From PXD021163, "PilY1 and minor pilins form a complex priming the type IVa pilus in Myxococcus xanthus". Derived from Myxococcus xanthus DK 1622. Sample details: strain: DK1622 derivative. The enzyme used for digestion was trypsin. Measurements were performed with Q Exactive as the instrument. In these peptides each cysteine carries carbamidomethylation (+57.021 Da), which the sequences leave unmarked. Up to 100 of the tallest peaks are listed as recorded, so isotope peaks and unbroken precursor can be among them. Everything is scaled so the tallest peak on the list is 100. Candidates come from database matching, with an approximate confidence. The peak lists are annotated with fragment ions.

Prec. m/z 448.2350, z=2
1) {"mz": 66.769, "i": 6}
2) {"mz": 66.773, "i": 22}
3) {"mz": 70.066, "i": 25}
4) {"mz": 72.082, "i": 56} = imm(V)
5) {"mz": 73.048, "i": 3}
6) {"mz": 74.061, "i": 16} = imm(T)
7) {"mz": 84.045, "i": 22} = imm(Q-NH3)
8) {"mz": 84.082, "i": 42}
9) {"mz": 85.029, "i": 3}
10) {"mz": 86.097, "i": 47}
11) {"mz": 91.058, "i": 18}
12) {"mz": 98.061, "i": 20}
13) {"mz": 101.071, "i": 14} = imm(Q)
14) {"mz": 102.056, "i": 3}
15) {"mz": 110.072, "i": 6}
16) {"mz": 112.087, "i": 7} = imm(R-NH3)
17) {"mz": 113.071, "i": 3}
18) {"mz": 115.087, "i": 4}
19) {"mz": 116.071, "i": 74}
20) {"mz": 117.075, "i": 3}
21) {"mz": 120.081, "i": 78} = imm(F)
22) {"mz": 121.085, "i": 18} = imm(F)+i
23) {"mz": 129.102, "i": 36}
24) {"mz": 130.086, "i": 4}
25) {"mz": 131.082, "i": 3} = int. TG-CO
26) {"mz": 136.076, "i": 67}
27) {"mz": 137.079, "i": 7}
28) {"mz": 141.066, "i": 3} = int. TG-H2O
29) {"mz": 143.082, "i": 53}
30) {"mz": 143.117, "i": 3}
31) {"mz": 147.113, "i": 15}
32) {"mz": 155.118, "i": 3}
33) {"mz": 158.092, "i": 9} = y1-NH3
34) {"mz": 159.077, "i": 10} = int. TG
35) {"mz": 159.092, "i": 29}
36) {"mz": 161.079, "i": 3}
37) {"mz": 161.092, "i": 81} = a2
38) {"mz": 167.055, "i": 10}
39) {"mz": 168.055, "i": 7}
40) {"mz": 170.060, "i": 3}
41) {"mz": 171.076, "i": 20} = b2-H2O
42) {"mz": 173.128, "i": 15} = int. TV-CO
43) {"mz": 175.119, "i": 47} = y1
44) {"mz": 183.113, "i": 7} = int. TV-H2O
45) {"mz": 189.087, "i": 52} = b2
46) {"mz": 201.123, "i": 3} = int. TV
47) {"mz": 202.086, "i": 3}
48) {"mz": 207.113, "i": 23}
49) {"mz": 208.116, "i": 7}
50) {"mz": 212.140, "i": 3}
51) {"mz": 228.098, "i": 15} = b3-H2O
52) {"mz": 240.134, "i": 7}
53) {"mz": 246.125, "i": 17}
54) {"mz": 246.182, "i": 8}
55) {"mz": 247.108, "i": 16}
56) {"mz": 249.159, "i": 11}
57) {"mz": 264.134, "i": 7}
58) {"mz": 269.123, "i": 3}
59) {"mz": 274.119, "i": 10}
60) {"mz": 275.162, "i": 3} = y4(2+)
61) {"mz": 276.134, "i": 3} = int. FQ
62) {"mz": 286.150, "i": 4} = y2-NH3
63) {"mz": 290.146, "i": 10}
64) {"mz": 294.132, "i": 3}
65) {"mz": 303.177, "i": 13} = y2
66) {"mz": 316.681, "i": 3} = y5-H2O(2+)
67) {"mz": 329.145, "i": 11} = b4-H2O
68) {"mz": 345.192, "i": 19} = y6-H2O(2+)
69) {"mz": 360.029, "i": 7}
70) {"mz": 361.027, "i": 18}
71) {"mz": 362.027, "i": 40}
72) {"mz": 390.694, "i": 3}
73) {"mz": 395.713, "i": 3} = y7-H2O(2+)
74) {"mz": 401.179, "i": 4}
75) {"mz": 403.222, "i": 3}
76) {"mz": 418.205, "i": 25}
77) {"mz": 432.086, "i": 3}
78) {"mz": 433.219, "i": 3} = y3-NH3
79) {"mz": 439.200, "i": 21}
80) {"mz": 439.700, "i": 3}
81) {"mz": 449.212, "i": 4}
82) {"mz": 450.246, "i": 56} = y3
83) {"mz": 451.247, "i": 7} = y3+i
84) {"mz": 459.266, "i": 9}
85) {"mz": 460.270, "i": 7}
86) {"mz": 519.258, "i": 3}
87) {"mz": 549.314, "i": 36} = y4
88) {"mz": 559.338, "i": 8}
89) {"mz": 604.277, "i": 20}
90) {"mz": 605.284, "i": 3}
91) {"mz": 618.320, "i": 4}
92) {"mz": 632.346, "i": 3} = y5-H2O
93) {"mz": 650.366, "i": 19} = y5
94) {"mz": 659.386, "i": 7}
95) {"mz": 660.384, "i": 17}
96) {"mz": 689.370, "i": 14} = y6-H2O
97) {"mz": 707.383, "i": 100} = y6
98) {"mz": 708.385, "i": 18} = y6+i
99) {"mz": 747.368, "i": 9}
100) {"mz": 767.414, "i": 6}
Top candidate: STGTVFQR
Match confidence: near certain, 99%
Modified residues: none; Share of listed intensity explained: 48%; Bond coverage: 6 of 7; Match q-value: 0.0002; Protein's organism: Myxococcus xanthus; Precursor neutral mass: 894.455 Da; Order taken from the database: S1-T2